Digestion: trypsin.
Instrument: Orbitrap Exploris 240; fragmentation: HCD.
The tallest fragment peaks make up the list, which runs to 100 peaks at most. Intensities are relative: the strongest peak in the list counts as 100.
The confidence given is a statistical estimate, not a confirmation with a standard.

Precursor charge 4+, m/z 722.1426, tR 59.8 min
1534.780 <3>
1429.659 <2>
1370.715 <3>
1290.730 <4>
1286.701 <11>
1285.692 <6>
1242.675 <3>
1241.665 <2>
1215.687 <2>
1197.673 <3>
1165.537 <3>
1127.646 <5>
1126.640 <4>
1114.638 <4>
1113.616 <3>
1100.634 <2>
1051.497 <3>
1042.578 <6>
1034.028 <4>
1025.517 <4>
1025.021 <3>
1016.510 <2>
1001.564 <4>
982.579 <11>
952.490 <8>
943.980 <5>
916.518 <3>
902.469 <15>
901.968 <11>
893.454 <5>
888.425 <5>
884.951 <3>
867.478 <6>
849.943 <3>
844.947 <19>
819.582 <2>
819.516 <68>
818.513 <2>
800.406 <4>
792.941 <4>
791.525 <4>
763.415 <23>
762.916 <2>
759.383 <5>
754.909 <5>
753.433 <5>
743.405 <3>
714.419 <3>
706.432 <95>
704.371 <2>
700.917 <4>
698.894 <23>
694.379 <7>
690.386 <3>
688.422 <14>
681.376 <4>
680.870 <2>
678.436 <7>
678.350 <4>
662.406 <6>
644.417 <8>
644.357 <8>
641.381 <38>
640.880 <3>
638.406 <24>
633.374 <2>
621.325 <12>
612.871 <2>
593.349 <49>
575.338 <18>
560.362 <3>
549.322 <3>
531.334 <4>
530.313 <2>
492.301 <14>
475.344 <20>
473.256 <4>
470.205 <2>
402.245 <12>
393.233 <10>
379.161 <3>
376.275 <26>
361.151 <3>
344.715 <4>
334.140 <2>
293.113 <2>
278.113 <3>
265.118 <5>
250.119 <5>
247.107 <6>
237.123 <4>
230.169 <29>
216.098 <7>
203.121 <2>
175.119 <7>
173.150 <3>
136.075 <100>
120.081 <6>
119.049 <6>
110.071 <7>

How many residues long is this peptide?
18 residues long.

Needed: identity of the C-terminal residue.
K, lysine.

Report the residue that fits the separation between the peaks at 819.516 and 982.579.
Measured gap 163.063 versus residue mass 163.063: a match to tyrosine (Y).

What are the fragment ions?
m/z 376.28: y1 +K(+229.16)
m/z 475.34: y2 +V
m/z 638.41: y3 +Y
m/z 753.43: y4 +D
m/z 867.48: y5 +N
m/z 612.87: y6++ +K(+229.16)
m/z 641.38: y7++ +G
m/z 698.89: y8++ +N(+0.98)
m/z 763.42: y9++ +E
m/z 844.95: y10++ +Y
m/z 901.97: y11++ +N
m/z 952.49: y12++ +T
m/z 1034.03: y13++ +Y
m/z 393.23: b1 +(+229.16)-Y
m/z 492.30: b2 +V
m/z 593.35: b3 +T
m/z 706.43: b4 +L
m/z 819.52: b5 +I
m/z 982.58: b6 +Y
m/z 1197.67: b8 +TN
m/z 690.39: y8-NH3++
m/z 754.91: y9-NH3++
m/z 893.45: y11-NH3++
m/z 943.98: y12-NH3++
m/z 1025.02: y13-H2O++
m/z 1025.52: y13-NH3++
m/z 575.34: b3-H2O
m/z 688.42: b4-H2O
m/z 678.44: a4
m/z 791.53: a5
m/z 216.10: TN internal
m/z 237.12: YT-CO internal
m/z 247.11: YT-H2O internal
m/z 250.12: NY-CO internal
m/z 265.12: YT internal
m/z 278.11: NY internal
m/z 293.11: YE internal
m/z 361.15: YTN-H2O internal
m/z 379.16: YTN internal
m/z 530.31: N(+0.98)GK(+229.16) internal
m/z 644.36: N(+0.98)GK(+229.16)N internal
m/z 136.08: immonium Y
m/z 230.17: tag ion
m/z 902.47: y11++ 13C

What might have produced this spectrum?
(+229.16)-YVTLIYTNYEN(+0.98)GK(+229.16)NDYVK(+229.16) [confident]

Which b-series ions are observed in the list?
b1, b2, b3, b4, b5, b6 and b8.